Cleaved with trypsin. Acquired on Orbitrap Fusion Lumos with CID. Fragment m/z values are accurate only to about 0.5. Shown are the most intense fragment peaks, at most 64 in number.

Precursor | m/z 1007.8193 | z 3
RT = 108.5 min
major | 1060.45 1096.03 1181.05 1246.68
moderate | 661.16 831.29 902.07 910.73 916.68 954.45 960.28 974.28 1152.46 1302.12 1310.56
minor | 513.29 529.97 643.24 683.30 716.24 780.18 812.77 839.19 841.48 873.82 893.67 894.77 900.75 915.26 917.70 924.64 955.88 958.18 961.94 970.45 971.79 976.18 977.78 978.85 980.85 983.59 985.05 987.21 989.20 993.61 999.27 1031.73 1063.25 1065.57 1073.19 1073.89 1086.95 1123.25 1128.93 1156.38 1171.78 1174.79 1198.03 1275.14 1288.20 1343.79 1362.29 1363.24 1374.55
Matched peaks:
m/z 1065.57: y9
m/z 974.28: y17^2
m/z 1060.45: y19^2
m/z 1096.03: y20^2
m/z 1152.46: y21^2
m/z 1181.05: y22^2
m/z 1246.68: y23^2
m/z 1310.56: y24^2
m/z 1374.55: y25^2
m/z 661.16: b6
m/z 831.29: b8
m/z 902.07: b9
m/z 954.45: y26-H2O^3
m/z 916.68: y16^2 or y25^3
m/z 1302.12: y24-NH3^2 or y24-H2O^2
Top hit: AAMQQMGIAGDDSWGARPLPEYLLDTSK
Conf.: 99%
Mods: none
Chemical formula: C131H205N35O43S2
Mass error: -0.4 ppm
Explained intensity: 67%
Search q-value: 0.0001
Precursor neutral mass: 3020.436 Da